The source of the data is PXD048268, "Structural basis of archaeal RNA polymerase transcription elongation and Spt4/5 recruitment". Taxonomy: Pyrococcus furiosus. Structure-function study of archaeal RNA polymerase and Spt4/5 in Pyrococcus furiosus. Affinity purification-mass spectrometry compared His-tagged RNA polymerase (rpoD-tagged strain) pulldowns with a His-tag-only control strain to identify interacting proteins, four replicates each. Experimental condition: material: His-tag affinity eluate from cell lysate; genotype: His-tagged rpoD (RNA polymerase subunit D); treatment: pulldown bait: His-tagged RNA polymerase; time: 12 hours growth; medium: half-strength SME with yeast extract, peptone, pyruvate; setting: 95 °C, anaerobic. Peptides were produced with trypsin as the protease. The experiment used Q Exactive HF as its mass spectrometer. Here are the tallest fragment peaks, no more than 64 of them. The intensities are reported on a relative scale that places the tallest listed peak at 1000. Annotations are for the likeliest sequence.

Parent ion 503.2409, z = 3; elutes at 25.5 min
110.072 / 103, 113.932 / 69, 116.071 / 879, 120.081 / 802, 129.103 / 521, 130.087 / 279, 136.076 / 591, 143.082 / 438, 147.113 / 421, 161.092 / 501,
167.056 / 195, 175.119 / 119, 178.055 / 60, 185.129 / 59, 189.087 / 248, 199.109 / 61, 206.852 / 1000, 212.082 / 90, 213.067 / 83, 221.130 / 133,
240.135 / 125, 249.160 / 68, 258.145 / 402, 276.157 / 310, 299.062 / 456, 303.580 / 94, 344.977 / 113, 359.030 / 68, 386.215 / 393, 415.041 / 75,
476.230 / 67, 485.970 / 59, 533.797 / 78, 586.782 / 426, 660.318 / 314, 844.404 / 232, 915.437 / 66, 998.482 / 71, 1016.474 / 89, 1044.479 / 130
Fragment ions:
imm. F: 120.081
y1-H2O: 129.103
y1-NH3: 130.087
imm. Y: 136.076
y1: 147.113
a2: 161.092
b2: 189.087
y2-H2O: 258.145
y2: 276.157
y4: 476.230
y9 2+: 586.782
y10 2+: 660.318
Potential peptides:
* STFFRTYEAEEK [high]
Precursor mass error: +1.2 ppm | Backbone bonds with an ion: 5 of 11 | Taxon: Pyrococcus furiosus | Stretches of unproven order: S1-T2, F4-E8, A9-E10